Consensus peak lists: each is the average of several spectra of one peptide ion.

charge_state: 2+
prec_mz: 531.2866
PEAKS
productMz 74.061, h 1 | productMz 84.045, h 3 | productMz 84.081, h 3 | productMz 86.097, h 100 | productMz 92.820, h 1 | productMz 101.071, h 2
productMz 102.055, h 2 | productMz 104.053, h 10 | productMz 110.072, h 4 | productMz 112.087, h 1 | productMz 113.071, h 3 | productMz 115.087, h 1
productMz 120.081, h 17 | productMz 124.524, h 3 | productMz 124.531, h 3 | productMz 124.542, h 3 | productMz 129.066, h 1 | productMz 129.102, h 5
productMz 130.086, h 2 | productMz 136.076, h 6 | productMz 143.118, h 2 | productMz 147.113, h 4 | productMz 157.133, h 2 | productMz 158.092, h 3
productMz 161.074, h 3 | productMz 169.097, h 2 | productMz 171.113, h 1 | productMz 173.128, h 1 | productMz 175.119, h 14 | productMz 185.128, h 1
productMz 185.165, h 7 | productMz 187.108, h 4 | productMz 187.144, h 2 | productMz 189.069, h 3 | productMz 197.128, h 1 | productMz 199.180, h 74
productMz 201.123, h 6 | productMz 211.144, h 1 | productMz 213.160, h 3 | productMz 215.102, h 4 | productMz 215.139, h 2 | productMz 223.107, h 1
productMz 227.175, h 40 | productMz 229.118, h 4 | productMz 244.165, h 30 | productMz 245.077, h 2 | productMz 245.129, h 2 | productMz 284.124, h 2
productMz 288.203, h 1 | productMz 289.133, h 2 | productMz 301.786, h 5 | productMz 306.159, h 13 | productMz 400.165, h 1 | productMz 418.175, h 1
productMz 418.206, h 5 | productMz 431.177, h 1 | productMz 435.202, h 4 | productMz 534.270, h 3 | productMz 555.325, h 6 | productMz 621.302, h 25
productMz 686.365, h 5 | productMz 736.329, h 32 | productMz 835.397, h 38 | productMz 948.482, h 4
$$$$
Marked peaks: {"E-H2O immonium": 84.045, "L/I immonium": 86.097, "E immonium": 102.055, "M immonium": 104.053, "R-NH3 immonium": 112.087, "y1-NH3": 158.092, "SV-H2O internal": 169.097, "y1": 175.119, "LV-CO internal": 185.165, "SV internal": 187.108, "a2": 199.180, "VE-CO internal": 201.123, "LV internal": 213.160, "VD internal": 215.102, "b2": 227.175, "VE internal": 229.118, "y2-NH3": 289.133, "y2": 306.159, "y3-NH3": 418.175, "y7 2+": 418.206, "DSVE internal": 431.177, "y3": 435.202, "y4": 534.270, "y5": 621.302, "y6": 736.329, "y7": 835.397, "y8": 948.482}
ID: LLVDSVEMR
Confidence in the match: 99%
Close rivals: none in contention
PTMs: none
Calculated monoisotopic mass: 1060.5587 Da
Explained intensity: 75%
Source protein: Glutathione transport system permease protein GsiC (gsiC, P75798)

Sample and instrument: Source species: Escherichia coli. MS2 fragmentation method: HCD.